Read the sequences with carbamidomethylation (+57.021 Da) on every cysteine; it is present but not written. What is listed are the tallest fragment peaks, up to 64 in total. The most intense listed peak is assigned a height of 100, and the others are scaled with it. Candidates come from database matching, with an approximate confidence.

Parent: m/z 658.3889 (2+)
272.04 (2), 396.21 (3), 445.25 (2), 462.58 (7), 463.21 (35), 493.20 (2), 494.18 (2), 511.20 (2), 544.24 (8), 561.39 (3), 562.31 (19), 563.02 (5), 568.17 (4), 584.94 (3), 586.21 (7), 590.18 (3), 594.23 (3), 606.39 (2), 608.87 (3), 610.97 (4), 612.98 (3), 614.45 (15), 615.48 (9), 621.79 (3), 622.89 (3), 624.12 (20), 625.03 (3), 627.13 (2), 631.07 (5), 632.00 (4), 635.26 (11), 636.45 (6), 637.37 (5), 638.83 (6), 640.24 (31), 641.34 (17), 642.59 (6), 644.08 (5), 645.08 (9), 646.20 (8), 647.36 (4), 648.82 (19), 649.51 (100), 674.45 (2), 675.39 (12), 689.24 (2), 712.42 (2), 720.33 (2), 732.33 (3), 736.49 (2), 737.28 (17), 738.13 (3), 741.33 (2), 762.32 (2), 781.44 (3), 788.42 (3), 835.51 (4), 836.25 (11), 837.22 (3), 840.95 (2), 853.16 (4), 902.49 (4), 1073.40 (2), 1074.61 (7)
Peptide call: QIGDNLIVPGGVK[Label:13C(6)]
Confidence in the match: high
Lower-ranked matches: none in contention
Modified residues: a heavy SILAC label on K13
Molecular formula: C52[13C]6H100N16O18
Calculated mass: 1314.7603 Da
Precursor mass error: +2.3 ppm
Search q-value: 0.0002
Protein: Dihydropyrimidinase-related protein 3 (Dpysl3, Q62188)
Protein positions: 44-56
Protein's organism: Mus musculus
Observed mass: 1314.763 Da
Fragment assignments: 396.21 = b4-H2O, 445.25 = y5-H2O, 463.21 = y5, 511.20 = b5-NH3, 562.31 = y6, 624.12 = b6-NH3, 625.03 = b6-NH3 isotope, 649.51 = parent-H2O++, 675.39 = y7, 737.28 = b7-NH3, 738.13 = b7-NH3 isotope, 788.42 = y8, 835.51 = b8-H2O, 902.49 = y9, 1074.61 = y11

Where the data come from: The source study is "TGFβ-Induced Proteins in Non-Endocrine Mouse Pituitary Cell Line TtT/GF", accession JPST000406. Sampled organism(s): Mus musculus. Conditions of this sample: strain: TtT/GF; material: cultured cells; silac mix: vehicle (light) and SB431542 TGFβ receptor I inhibitor (heavy); fraction: fraction 7. Proteolysis: trypsin. These spectra were measured on LTQ Orbitrap. Fragment m/z values are accurate only to about 0.5.